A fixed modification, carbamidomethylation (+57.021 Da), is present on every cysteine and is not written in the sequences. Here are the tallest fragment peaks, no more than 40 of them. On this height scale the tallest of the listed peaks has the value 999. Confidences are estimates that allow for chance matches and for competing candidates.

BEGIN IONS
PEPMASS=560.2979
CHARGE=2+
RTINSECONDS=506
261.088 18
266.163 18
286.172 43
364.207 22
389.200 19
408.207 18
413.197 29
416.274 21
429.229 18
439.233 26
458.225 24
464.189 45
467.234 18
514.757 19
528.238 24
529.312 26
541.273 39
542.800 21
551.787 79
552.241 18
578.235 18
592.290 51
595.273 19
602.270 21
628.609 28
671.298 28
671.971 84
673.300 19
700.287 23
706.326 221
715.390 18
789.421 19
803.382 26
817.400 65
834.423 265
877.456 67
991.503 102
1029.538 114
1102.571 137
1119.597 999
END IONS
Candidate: KNYYHKPVA [good, 95%]
Formula: C53H78N14O13 | Calculated monoisotopic mass: 1118.5873 Da | Precursor mass error: -5.4 ppm | Backbone bonds with an ion: 4 of 8 | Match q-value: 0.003 | Measured neutral mass: 1118.581 Da | Cleavage: one end was not made by the enzyme | Residues whose order the peaks leave open: Y3-H5, P7-A9
Assignments:
- y3+, 286.17
- y7++, 439.23
- int(YYH), 464.19
- precursor-NH3++, 551.79
- b4-NH3+, 552.24
- int(NYYH), 578.24
- int(YYHK), 592.29
- b5+, 706.33
- b6-NH3+, 817.40
- b6+, 834.42
- y7+, 877.46
- y8+, 991.50
- precursor+, 1119.60

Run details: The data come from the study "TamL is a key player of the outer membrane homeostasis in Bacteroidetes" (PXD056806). Material from Flavobacterium johnsoniae was analysed. Conditions of this sample: medium: CYE medium. Digested with trypsin. MS instrument: timsTOF Pro.